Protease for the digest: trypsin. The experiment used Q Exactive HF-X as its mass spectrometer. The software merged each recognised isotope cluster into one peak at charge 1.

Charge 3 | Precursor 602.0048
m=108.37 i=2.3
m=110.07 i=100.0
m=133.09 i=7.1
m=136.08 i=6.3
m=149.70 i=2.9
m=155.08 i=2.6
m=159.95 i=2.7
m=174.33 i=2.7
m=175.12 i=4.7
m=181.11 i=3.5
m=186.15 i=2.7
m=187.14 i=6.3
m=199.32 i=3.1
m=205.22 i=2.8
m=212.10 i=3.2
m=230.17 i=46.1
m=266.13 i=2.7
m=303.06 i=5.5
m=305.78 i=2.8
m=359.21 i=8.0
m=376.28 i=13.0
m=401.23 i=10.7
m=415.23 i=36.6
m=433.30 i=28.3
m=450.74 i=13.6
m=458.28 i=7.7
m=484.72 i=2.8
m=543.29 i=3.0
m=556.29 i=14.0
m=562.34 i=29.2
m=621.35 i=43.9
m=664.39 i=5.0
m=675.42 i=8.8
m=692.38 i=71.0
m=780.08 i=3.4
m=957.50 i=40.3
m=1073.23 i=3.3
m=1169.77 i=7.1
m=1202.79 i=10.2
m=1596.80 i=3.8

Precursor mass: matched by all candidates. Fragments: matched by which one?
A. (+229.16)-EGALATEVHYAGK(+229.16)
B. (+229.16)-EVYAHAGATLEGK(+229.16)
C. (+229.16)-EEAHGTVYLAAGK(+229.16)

Pick B, (+229.16)-EVYAHAGATLEGK(+229.16).

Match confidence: 99%
Peaks accounted for:
H immonium	110.07
Y immonium	136.08
cleaved tag	230.17
int. HAG	266.13
b1	359.21
y1	376.28
b5²⁺	415.23
y2	433.30
b6²⁺	450.74
b2	458.28
b9-H2O²⁺	556.29
y3	562.34
b3	621.35
a4	664.39
y4	675.42
b4	692.38
b7	957.50